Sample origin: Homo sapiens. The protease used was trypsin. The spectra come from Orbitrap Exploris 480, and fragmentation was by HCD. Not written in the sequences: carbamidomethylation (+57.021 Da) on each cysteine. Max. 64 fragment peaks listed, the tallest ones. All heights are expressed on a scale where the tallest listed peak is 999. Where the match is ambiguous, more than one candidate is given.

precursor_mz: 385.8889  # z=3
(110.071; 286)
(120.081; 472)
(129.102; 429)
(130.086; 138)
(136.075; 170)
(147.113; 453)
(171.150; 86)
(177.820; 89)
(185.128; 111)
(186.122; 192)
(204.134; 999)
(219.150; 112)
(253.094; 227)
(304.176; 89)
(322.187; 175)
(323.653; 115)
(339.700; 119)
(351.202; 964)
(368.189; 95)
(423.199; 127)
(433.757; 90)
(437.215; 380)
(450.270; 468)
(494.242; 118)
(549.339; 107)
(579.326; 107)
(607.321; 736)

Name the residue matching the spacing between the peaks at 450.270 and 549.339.
Here the gap is 99.069, a match for valine (V) with its residue mass of 99.068.

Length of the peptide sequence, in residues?
Peptide length = 11 residues.

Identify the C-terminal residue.
Lysine, written K.

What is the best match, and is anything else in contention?
AIHDLGVVFGK, 0.99

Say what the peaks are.
110.07 = immonium H, 120.08 = immonium F, 129.10 = y1-H2O, 130.09 = y1-NH3, 147.11 = y1, 185.13 = b2, 186.12 = y2-H2O, 204.13 = y2, 253.09 = int(HD), 304.18 = b3-H2O, 322.19 = b3, 351.20 = y3, 423.20 = int(HDLG), 437.22 = b4, 450.27 = y4, 549.34 = y5, 579.33 = a6, 607.32 = b6

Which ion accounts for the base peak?
m/z 204.134 = y2; the last 2 residues (GK), charge 1+.

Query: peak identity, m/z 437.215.
You are looking at b4 at m/z 437.215, which corresponds to the first 4 residues (AIHD), charge 1+.

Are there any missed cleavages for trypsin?
No, none.